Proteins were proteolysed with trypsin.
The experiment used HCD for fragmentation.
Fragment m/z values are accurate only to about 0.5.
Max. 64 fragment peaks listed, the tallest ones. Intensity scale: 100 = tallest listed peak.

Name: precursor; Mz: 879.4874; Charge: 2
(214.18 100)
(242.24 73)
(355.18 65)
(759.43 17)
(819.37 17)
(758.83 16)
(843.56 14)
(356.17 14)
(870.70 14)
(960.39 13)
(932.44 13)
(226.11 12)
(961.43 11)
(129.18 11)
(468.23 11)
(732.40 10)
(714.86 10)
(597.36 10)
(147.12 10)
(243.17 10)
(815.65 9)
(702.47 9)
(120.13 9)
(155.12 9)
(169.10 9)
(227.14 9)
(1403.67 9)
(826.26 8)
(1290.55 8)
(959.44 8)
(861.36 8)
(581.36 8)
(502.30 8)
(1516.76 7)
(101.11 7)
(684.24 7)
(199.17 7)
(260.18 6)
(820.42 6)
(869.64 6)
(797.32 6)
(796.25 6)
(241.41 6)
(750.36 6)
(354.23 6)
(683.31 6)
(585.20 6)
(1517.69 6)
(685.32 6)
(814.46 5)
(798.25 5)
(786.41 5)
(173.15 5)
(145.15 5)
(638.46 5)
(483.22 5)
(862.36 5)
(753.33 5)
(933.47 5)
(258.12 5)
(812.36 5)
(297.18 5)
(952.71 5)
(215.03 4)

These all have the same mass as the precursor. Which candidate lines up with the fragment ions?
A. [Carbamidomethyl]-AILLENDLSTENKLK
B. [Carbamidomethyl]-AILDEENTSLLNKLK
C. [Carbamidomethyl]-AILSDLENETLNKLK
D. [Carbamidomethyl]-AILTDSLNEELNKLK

Candidate A.

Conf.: very likely
What each peak is: [(101.11, "a1"), (129.18, "b1"), (147.12, "y1"), (214.18, "a2"), (242.24, "b2 or y2-H2O"), (260.18, "y2"), (355.18, "b3"), (356.17, "b3 iso1"), (468.23, "b4"), (502.30, "y4"), (581.36, "y10++"), (597.36, "b5"), (683.31, "a6"), (702.47, "y12++"), (732.40, "y6"), (758.83, "y13++"), (815.65, "y14++"), (819.37, "y7"), (820.42, "y7 iso1"), (826.26, "b7"), (870.70, "p-H2O++"), (932.44, "y8"), (933.47, "y8 iso1"), (1290.55, "y11"), (1403.67, "y12"), (1516.76, "y13"), (1517.69, "y13 iso1")]